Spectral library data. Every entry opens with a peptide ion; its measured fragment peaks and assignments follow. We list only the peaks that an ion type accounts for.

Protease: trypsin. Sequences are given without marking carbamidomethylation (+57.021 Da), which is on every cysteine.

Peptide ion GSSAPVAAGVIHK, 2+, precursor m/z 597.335
86.097 11 immonium L/I
110.072 9 immonium H
117.066 4 a2
129.102 4 y1-H2O
130.087 4 y1-NH3
145.060 3 b2
147.113 8 y1
169.134 26 internal-PV-CO
197.129 11 internal-PV
214.082 51 b3-H2O
228.136 3 internal-AGV
251.149 3 internal-IH
266.161 10 y2-H2O
268.166 10 internal-APV
275.135 10 a4
284.172 25 y2
285.119 58 b4-H2O
303.131 5 b4
397.257 8 y3
446.274 34 y9²⁺
481.794 10 y10²⁺
495.291 11 internal-PVAAGV
553.344 12 y5
624.385 16 y6
695.420 35 y7
794.489 15 y8
891.541 100 y9
P(correct): 0.99

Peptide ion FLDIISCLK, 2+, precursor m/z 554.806
233.166 54 a2
261.161 18 b2
376.182 41 b3
420.225 18 y3
474.238 12 internal-IISC
489.273 12 b4
620.356 41 y5
733.436 29 y6
848.467 100 y7
P(correct): 0.95